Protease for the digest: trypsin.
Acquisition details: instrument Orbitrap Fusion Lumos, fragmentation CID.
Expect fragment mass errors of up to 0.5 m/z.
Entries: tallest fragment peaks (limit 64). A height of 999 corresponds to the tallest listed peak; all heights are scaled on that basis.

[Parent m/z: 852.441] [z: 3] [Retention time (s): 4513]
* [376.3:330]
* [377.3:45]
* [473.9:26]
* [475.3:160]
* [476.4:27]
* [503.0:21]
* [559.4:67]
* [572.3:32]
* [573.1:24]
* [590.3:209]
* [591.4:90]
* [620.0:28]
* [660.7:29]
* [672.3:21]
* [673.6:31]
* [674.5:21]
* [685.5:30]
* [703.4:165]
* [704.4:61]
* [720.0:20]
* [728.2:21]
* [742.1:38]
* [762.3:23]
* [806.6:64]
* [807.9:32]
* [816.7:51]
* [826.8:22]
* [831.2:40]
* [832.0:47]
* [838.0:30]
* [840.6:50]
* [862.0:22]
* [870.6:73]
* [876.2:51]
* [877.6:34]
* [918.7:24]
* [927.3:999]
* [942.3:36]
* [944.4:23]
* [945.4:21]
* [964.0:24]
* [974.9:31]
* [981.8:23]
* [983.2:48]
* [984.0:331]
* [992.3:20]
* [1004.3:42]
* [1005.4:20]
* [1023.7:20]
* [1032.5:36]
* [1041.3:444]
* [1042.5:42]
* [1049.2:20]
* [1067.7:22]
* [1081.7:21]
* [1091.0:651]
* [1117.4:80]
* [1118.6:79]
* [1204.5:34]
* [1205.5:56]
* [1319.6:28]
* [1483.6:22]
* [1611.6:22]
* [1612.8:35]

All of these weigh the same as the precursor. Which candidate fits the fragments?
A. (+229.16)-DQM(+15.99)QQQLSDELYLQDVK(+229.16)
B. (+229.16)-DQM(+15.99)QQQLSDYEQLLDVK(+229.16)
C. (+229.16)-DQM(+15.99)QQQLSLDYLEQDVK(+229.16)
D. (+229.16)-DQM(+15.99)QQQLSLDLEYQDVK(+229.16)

It's B: (+229.16)-DQM(+15.99)QQQLSDYEQLLDVK(+229.16). Number of matched b and y ions: 13 for A, 16 for B, 11 for C and 11 for D.

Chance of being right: 0.99
Fragment assignments:
376.3: y1
377.3: y1 isotope
475.3: y2
476.4: y2 isotope
572.3: y3-H2O
590.3: y3
591.4: y3 isotope
685.5: y4-H2O
703.4: y4
704.4: y4 isotope
720.0: y10^2
816.7: y5
840.6: y12^2
876.2: b5
927.3: b13^2
944.4: y6
1004.3: b6
1005.4: b6 isotope
1041.3: b15^2
1091.0: b16^2
1117.4: b7
1204.5: b8
1319.6: b9
1611.6: b11